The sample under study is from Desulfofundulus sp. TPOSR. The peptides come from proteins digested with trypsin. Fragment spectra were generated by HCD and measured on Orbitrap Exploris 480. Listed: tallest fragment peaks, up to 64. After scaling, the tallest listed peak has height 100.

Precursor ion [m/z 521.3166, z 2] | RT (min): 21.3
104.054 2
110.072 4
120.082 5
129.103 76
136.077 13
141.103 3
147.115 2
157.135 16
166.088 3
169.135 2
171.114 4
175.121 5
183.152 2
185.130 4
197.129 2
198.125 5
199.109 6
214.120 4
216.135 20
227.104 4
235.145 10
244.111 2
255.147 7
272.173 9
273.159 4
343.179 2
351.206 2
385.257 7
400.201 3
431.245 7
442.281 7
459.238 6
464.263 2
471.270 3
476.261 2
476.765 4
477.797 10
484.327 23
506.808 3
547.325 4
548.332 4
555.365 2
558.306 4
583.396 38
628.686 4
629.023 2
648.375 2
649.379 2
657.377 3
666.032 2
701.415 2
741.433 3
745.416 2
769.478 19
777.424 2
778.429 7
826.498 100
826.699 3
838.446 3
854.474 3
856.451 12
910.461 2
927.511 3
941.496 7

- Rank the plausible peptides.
  SKGWVVIPR - 0.99

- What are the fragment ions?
  y1 175.121 | y2 272.173 | y3 385.257 | y4 484.327 | y5 583.396 | y6 769.478 | y7 826.498 | y8 2+ 477.797 | b2 216.135 | b3 273.159 | b4 459.238 | b5 558.306 | b6 657.377 | b2-H2O 198.125 | b2-NH3 199.109 | b3-H2O 255.147 | a4 431.245 | internal GW 244.111 | internal GWV 343.179